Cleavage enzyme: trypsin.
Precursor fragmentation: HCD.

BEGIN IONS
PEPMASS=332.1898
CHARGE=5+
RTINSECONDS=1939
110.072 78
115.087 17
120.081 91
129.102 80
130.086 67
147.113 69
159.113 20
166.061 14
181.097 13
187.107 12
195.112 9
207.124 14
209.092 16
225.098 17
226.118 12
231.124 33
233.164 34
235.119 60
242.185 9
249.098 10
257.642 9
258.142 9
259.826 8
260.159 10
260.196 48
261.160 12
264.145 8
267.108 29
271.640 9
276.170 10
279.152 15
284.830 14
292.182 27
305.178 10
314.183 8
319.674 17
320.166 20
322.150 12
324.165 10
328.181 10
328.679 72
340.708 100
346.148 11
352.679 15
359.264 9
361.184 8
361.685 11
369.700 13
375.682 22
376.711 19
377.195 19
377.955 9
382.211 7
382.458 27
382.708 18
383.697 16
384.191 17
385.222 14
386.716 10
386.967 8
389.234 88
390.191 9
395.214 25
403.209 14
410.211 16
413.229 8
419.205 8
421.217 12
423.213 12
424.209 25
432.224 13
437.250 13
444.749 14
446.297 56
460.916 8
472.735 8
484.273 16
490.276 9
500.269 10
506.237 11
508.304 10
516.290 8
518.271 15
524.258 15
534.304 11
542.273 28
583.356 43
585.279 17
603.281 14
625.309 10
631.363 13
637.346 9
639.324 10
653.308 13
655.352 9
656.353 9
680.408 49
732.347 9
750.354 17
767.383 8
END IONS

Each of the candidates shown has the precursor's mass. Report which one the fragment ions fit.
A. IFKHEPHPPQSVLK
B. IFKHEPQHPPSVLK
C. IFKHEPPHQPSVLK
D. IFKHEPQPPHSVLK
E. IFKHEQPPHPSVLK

D fits best. The counts of b and y ions that match are 8 for A, 10 for B, 8 for C, 14 for D and 12 for E.

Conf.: 99%
What each peak is: imm(H) at 110.072 | imm(F) at 120.081 | y(1)-H2O at 129.102 | y(1)-NH3 at 130.086 | y(1) at 147.113 | internal-SV-CO at 159.113 | internal-SV at 187.107 | internal-PP at 195.112 | internal-PH-CO at 207.124 | internal-HS at 225.098 | internal-PQ at 226.118 | a(2) at 233.164 | internal-PH at 235.119 | y(2)-H2O at 242.185 | internal-HE-H2O at 249.098 | y(7)³⁺ at 259.826 | y(2) at 260.196 | b(2) at 261.160 | internal-HE at 267.108 | internal-FK at 276.170 | y(5)²⁺ at 292.182 | internal-PHS at 322.150 | internal-HSV at 324.165 | b(5)²⁺ at 328.181 | y(6)²⁺ at 340.708 | y(3) at 359.264 | b(6)²⁺ at 376.711 | y(7)²⁺ at 389.234 | internal-FKH at 413.229 | internal-PPHS at 419.205 | internal-PHSV at 421.217 | b(7)-NH3²⁺ at 432.224 | internal-HSVL at 437.250 | y(8)-NH3²⁺ at 444.749 | y(4) at 446.297 | b(4)-H2O at 508.304 | internal-PPHSV at 518.271 | internal-PHSVL at 534.304 | internal-FKHE at 542.273 | y(5) at 583.356 | b(5)-H2O at 637.346 | b(5) at 655.352 | y(6) at 680.408